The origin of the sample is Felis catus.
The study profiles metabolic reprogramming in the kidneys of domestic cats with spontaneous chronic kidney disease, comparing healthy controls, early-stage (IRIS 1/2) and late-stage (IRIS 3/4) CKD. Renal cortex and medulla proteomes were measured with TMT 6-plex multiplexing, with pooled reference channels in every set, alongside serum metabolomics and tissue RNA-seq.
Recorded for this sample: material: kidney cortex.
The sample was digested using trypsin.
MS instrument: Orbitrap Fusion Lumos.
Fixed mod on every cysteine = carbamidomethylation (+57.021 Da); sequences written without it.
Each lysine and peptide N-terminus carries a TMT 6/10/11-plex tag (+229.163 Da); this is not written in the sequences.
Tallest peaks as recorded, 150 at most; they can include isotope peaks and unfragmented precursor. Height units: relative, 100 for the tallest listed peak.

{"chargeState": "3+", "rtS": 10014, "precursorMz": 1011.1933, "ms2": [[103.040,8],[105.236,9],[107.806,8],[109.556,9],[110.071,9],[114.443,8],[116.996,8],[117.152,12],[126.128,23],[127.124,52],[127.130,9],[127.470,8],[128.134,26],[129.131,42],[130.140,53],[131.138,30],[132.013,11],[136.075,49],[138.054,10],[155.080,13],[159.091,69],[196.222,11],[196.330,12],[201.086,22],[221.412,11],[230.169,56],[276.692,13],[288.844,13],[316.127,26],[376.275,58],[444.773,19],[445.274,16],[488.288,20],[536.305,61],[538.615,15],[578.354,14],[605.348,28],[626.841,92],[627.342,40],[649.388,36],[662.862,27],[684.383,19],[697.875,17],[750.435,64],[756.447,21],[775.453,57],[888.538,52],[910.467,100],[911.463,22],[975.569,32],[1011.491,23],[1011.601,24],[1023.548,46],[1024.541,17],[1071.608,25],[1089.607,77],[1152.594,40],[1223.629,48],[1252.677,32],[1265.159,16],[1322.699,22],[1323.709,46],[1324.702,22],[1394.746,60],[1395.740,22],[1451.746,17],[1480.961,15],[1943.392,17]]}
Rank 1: FVELGLSNYAAWEVAEICTLCK [99%]
Formula: C132[13C]8H217N29[15N]2O39S2; Explained intensity: 71%; Cleavages seen: 18 of 21; Neutral mass: 3030.558 Da
Annotated peaks:
m/z 910.467: y5
m/z 1089.607: b8
m/z 159.091: imm W
m/z 750.435: y4
m/z 536.305: y2
m/z 1394.746: b11
m/z 376.275: y1
m/z 775.453: b5
m/z 230.169: tag ion
m/z 130.140: reporter ion
m/z 127.124: reporter ion
m/z 888.538: b6
m/z 136.075: imm Y
m/z 1223.629: y8
m/z 1023.548: y6
m/z 1323.709: b10
m/z 129.131: reporter ion
m/z 1152.594: y7
m/z 649.388: y3
m/z 975.569: b7
m/z 1252.677: b9
m/z 131.138: reporter ion
m/z 605.348: b3
m/z 128.134: reporter ion
m/z 316.127: int(WE)
m/z 1071.608: b8-H2O
m/z 126.128: reporter ion
m/z 1322.699: y9
m/z 201.086: int(AE)
m/z 911.463: y5 13C
m/z 1395.740: b11 13C
m/z 1324.702: b10 13C
m/z 1451.746: y10
m/z 127.130: reporter ion